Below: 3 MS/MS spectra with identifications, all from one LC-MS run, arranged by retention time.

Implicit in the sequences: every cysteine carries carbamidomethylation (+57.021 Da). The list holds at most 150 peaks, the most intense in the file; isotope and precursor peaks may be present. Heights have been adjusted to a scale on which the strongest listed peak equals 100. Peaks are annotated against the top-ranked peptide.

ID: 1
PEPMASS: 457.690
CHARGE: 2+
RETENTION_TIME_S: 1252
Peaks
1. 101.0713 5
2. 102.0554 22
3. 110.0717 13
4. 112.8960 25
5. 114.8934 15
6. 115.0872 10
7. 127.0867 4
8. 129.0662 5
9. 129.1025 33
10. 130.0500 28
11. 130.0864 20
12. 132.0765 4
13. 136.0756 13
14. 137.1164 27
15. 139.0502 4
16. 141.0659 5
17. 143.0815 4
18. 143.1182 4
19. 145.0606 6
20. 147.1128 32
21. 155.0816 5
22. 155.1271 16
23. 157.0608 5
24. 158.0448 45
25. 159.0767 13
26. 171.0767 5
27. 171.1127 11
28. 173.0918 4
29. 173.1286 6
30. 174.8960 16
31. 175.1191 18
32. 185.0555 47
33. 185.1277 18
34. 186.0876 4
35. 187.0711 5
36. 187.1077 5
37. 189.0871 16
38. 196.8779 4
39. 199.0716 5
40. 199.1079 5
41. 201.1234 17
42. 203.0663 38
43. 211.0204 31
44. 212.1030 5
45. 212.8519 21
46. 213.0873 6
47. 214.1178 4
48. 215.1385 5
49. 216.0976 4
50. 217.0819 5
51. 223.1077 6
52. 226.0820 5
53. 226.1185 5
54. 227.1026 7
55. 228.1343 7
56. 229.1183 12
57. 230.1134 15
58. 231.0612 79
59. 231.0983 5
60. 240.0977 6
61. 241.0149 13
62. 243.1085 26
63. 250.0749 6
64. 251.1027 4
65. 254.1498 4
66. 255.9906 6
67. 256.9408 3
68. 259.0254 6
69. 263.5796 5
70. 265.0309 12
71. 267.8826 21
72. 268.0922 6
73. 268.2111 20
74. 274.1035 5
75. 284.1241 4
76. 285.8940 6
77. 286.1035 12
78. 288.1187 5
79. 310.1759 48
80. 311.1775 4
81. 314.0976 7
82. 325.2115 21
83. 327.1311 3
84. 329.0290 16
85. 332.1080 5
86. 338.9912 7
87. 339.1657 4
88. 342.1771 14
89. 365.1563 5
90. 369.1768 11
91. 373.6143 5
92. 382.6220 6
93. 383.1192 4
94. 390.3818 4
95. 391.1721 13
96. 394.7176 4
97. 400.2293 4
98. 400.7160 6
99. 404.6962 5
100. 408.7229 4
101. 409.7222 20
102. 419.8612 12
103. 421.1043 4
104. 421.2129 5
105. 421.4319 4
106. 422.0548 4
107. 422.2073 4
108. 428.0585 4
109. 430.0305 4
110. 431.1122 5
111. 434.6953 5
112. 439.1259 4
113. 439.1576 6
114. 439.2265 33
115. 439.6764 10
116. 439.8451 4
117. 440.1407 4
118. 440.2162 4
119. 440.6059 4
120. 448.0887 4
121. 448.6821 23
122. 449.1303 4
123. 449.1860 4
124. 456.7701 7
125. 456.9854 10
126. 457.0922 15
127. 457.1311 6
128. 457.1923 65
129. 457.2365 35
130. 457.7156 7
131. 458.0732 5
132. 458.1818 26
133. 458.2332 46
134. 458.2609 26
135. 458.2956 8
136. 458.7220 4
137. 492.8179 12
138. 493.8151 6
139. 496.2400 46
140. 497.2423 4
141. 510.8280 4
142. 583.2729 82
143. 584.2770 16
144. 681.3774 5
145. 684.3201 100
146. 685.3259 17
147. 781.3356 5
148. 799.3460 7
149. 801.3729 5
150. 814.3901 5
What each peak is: 147.11 -> y1, 310.18 -> y2, 496.24 -> y4, 583.27 -> y5, 684.32 -> y6, 799.35 -> y7, 231.06 -> b2, 332.11 -> b3, 129.10 -> y1-H2O, 130.09 -> y1-NH3, 781.34 -> y7-H2O, 391.17 -> y7-H2O++, 314.10 -> b3-H2O, 203.07 -> a2, 448.68 -> precursor-H2O++, 274.10 -> internal SGE, 102.06 -> imm(E), 136.08 -> imm(Y), 311.18 -> y2 M+1, 449.19 -> precursor-H2O++ M+1, 497.24 -> y4 M+1, 584.28 -> y5 M+1, 685.33 -> y6 M+1
Rank 1: N[+0.9840]DTSGEYK, very strong

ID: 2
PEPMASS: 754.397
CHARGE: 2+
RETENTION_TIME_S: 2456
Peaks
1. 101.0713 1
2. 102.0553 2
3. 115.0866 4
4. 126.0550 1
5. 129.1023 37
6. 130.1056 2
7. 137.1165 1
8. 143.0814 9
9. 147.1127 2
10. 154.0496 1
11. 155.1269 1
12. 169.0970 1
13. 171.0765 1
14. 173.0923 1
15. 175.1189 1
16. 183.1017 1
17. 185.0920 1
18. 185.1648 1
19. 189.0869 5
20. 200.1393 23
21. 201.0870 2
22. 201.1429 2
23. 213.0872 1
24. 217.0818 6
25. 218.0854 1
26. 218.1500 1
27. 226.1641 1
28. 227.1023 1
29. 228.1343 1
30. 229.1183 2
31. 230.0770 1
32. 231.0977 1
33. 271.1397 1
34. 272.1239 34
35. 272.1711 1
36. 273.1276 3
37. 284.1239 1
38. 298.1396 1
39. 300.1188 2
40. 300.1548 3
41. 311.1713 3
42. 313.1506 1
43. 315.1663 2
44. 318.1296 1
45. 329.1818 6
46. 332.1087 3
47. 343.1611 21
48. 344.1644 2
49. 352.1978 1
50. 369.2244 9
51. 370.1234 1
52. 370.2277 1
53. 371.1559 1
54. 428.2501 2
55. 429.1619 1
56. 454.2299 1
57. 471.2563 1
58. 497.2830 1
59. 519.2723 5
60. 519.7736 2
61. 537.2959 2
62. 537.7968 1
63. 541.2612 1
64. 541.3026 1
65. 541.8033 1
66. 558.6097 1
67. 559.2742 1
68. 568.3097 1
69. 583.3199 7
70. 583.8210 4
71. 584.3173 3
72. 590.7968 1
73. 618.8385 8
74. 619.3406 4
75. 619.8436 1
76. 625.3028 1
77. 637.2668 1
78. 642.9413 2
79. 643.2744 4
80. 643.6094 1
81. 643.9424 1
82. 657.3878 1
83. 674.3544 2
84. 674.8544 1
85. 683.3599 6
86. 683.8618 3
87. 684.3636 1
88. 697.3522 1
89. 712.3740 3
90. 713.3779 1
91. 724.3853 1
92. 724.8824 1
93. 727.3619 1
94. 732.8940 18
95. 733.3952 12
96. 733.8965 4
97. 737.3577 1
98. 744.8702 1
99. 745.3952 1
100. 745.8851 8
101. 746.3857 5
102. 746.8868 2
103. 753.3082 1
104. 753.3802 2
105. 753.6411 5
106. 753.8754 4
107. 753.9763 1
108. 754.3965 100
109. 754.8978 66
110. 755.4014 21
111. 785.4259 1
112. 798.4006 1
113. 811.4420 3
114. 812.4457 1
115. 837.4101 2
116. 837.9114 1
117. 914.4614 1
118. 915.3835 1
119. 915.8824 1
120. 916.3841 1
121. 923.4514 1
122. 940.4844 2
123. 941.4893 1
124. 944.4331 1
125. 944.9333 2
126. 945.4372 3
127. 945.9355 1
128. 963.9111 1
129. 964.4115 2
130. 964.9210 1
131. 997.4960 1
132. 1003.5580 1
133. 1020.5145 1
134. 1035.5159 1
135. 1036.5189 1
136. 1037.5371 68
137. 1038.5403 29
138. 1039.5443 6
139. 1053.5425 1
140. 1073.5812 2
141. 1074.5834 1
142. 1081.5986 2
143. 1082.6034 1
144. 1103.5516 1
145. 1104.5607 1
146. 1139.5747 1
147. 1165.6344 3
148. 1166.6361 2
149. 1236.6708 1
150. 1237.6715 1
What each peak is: 175.12 -> y1, 272.17 -> y2, 369.22 -> y3, 497.28 -> y4, 712.37 -> y6, 811.44 -> y7, 940.48 -> y8, 1037.54 -> y9, 519.27 -> y9++, 1165.63 -> y10, 583.32 -> y10++, 1236.67 -> y11, 618.84 -> y11++, 683.36 -> y12++, 143.08 -> b1, 272.12 -> b2, 343.16 -> b3, 471.26 -> b4, 568.31 -> b5, 697.35 -> b6, 1139.57 -> b10, 352.20 -> y3-NH3, 923.45 -> y8-NH3, 1020.51 -> y9-NH3, 674.35 -> y12-H2O++, 454.23 -> b4-NH3, 115.09 -> a1, 315.17 -> a3, 745.40 -> precursor-H2O++, 745.89 -> precursor-NH3++, 754.40 -> precursor++, 173.09 -> internal EA-CO, 200.14 -> internal AK, 201.09 -> internal EA, 227.10 -> internal PE, 228.13 -> internal VQ, 229.12 -> internal EV, 311.17 -> internal EAK-H2O, 313.15 -> internal SQP, 329.18 -> internal EAK, 541.26 -> internal PEVQS, 101.07 -> imm(Q), 102.06 -> imm(E), 201.14 -> internal AK M+1, 273.13 -> b2 M+1, 344.16 -> b3 M+1, 370.23 -> y3 M+1, 519.77 -> y9++ M+1, 583.82 -> y10++ M+1, 584.32 -> y10++ M+2, 619.34 -> y11++ M+1, 619.84 -> y11++ M+2, 674.85 -> y12-H2O++ M+1, 683.86 -> y12++ M+1, 684.36 -> y12++ M+2, 713.38 -> y6 M+1, 746.39 -> precursor-NH3++ M+1, 746.89 -> precursor-NH3++ M+2, 754.90 -> precursor++ M+1, 755.40 -> precursor++ M+2, 812.45 -> y7 M+1, 941.49 -> y8 M+1, 1038.54 -> y9 M+1, 1039.54 -> y9 M+2, 1166.64 -> y10 M+1, 1237.67 -> y11 M+1
Rank 1: [+43.0058]-VEAKPEVQSQPPR, very strong

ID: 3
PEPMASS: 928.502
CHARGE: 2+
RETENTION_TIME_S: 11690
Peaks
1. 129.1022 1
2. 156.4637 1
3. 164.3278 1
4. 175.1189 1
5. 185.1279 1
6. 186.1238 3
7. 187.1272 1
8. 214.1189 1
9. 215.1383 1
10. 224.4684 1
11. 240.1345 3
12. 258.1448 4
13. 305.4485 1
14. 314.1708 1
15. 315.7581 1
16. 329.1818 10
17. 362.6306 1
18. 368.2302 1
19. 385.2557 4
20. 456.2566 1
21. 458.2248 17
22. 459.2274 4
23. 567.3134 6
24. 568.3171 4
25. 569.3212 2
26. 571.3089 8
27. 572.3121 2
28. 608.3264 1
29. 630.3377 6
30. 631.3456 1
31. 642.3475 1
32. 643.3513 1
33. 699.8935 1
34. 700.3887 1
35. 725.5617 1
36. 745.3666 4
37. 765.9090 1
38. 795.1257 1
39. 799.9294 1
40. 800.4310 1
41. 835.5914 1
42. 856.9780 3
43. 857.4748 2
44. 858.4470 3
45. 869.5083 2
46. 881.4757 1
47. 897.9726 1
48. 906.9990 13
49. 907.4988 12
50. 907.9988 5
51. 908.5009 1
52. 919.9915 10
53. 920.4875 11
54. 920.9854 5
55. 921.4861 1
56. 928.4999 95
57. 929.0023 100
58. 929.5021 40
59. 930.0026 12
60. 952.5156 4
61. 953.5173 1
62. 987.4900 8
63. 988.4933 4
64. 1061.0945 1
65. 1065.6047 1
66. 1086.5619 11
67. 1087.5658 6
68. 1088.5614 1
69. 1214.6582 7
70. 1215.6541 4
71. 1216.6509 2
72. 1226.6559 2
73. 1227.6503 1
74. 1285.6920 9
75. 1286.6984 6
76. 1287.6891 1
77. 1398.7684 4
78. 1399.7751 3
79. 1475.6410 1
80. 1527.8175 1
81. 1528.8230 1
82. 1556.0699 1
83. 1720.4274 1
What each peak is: 175.12 -> y1, 385.26 -> y3, 630.34 -> y5, 745.37 -> y6, 858.45 -> y7, 987.49 -> y8, 1086.56 -> y9, 1214.66 -> y10, 1285.69 -> y11, 1398.77 -> y12, 699.89 -> y12++, 1527.82 -> y13, 799.93 -> y14++, 258.14 -> b2, 329.18 -> b3, 458.22 -> b4, 571.31 -> b5, 642.35 -> b6, 869.51 -> b8, 1226.66 -> b11, 368.23 -> y3-NH3, 240.13 -> b2-H2O, 919.99 -> precursor-NH3++, 928.50 -> precursor++, 185.13 -> internal LA, 314.17 -> internal LAE, 459.23 -> b4 M+1, 572.31 -> b5 M+1, 631.35 -> y5 M+1, 700.39 -> y12++ M+1, 800.43 -> y14++ M+1, 920.49 -> precursor-NH3++ M+1, 920.99 -> precursor-NH3++ M+2, 921.49 -> precursor-NH3++ M+3, 929.00 -> precursor++ M+1, 929.50 -> precursor++ M+2, 930.00 -> precursor++ M+3, 988.49 -> y8 M+1, 1087.57 -> y9 M+1, 1088.56 -> y9 M+2, 1215.65 -> y10 M+1, 1216.65 -> y10 M+2, 1227.65 -> b11 M+1, 1286.70 -> y11 M+1, 1399.78 -> y12 M+1, 1528.82 -> y13 M+1
Rank 1: [+43.0058]-TLAEIAKVELDNMPLR, very strong

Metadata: The sample is from Homo sapiens. The enzyme used for digestion was trypsin. Tandem mass spectra were obtained by HCD.